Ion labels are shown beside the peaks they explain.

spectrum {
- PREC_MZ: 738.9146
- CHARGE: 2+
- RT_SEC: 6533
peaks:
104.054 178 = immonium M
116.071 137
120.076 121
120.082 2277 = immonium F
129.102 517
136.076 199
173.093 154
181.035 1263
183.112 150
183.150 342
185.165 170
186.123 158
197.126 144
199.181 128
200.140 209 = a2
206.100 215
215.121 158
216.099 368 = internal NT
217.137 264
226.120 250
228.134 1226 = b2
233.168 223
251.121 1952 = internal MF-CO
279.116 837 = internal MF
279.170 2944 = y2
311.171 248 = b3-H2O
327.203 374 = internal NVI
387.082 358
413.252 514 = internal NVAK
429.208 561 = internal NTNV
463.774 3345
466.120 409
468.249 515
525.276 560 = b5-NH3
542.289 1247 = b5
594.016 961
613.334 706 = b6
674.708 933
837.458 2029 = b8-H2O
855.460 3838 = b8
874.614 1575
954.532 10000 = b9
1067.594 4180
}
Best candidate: LNTNVAKNVIMFL [very likely]
PTMs: none | Formula: C67H113N17O18S | Calculated monoisotopic mass: 1475.8170 Da | Error: -1.6 ppm | Explained intensity: 64% | Bonds covered: 6 of 12 | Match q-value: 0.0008

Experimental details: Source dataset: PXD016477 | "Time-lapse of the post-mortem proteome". The sample was prepared from Mus musculus. Sample conditions: strain: CBB6F1; material: mandible (dentary); genotype: wild type; treatment: post-mortem at 21 °C; time: 24 h post-mortem. Proteins were cut into peptides with trypsin. MS instrument: Q Exactive.